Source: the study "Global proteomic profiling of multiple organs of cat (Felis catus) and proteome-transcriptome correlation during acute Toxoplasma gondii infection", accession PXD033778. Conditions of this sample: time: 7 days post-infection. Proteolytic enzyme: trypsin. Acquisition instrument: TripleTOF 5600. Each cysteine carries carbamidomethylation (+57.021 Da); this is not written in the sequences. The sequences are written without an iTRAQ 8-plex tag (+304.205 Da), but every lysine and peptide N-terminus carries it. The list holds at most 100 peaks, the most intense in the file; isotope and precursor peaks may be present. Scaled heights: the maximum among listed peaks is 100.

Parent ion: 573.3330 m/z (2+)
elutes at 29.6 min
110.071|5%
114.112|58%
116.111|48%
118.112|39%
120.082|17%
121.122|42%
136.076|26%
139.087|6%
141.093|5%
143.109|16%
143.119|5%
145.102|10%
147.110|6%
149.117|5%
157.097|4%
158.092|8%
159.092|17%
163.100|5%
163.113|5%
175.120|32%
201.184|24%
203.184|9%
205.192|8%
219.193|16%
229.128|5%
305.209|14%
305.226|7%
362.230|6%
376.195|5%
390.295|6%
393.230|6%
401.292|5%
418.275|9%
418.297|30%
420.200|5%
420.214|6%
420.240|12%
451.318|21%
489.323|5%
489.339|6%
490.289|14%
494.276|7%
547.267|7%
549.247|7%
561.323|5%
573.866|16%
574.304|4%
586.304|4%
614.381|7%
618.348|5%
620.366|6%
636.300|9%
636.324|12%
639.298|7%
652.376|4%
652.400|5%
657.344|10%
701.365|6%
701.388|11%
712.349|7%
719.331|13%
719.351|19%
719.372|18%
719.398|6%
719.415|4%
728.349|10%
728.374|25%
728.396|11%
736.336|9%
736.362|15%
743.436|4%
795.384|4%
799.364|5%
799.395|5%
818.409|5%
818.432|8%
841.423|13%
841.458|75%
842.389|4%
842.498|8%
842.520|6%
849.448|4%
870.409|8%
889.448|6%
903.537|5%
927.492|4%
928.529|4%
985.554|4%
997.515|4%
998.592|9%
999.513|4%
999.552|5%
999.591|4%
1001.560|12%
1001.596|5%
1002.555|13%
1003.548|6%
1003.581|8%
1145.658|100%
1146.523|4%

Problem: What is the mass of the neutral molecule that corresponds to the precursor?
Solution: 1144.651 Da, the result of (m/z minus 1.00728) times 2.

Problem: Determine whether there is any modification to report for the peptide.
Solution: The answer is no.

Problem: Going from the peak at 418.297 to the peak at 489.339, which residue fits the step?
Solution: The two peaks differ by 71.042; this matches alanine (A), residue mass 71.037.

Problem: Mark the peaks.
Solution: 175.120 = y(1); 393.230 = y(3); 494.276 = y(4); 657.344 = y(5); 728.374 = y(6); 418.297 = b(1); 489.339 = b(2); 652.400 = b(3); 158.092 = y(1)-NH3; 229.128 = y(2)-NH3; 376.195 = y(3)-NH3; 390.295 = a(1); 136.076 = imm Y; 114.112 = reporter ion; 116.111 = reporter ion; 118.112 = reporter ion; 121.122 = reporter ion

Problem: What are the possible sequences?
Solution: IAYTFAR
P(correct): 98%

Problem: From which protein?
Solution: Lon protease homolog, mitochondrial (LONP1, A0ABI7ZML1), residues 817 to 823.